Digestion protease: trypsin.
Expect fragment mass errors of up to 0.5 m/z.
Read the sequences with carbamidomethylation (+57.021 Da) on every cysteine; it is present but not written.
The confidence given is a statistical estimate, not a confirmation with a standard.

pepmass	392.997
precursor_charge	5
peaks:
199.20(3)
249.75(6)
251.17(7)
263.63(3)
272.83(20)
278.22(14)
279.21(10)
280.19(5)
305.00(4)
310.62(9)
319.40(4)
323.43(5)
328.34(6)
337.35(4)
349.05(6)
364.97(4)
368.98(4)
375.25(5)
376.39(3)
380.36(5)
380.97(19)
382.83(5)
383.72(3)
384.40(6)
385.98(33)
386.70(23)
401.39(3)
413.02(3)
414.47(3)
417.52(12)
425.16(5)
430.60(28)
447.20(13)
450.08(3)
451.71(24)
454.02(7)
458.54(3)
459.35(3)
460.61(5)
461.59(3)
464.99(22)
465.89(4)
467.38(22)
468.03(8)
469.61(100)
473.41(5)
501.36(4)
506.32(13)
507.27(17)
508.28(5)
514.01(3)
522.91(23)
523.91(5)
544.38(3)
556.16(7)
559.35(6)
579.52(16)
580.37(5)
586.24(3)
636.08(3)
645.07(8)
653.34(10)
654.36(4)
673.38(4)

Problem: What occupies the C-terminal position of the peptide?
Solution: Lysine, symbol K.

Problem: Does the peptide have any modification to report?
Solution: Negative.

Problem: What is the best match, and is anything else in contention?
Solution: SAHFTEMIDKQEFHLK (very high)

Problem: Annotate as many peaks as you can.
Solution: 522.91 y(8)++; 579.52 y(9)++; 386.70 y(9)+++; 507.27 y(12)+++; 278.22 b(3)-H2O+; 272.83 b(5)++ or y(4)++; 430.60 y(10)+++ or b(11)+++; 645.07 y(10)++ or b(11)++

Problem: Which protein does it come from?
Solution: Armadillo repeat-containing protein 4 (CGI_10010784, K1PQZ3), residues 342 to 357; number of other genes with the same peptide: 3.

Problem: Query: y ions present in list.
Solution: y8, y9 and y12.